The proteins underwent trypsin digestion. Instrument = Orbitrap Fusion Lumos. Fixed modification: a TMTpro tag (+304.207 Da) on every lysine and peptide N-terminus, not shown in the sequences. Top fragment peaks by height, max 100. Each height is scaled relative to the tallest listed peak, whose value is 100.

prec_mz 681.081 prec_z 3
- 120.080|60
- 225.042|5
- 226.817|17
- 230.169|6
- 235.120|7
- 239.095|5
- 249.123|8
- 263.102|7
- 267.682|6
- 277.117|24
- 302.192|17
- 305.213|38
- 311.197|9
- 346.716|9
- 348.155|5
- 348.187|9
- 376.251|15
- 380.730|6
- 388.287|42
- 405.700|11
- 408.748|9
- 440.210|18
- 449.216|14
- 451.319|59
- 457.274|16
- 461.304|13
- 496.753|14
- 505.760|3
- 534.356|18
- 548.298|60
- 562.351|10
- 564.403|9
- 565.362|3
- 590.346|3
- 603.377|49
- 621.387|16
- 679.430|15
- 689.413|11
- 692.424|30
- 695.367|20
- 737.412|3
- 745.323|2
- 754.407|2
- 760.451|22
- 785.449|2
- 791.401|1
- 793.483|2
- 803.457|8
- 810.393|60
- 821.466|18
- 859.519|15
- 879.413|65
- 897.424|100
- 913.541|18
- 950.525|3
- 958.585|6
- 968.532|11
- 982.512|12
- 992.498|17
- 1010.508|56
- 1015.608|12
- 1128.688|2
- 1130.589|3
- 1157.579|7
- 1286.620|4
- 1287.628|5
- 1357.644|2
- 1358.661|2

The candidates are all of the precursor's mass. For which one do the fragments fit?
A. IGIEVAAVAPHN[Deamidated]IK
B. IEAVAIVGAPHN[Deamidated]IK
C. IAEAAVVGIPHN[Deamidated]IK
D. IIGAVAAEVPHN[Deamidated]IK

IAEAAVVGIPHN[Deamidated]IK, candidate C. b and y ions matched to peaks: 8 for A, 7 for B, 12 for C and 7 for D.

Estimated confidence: 0.98
Assignments:
mz,ion
451.32,y(1)+
564.40,y(2)+
679.43,y(3)+
408.75,y(4)++
913.54,y(5)+
457.27,y(5)++
689.41,b(4)+
760.45,b(5)+
859.52,b(6)+
958.59,b(7)+
1015.61,b(8)+
1128.69,b(9)+
305.21,whole tag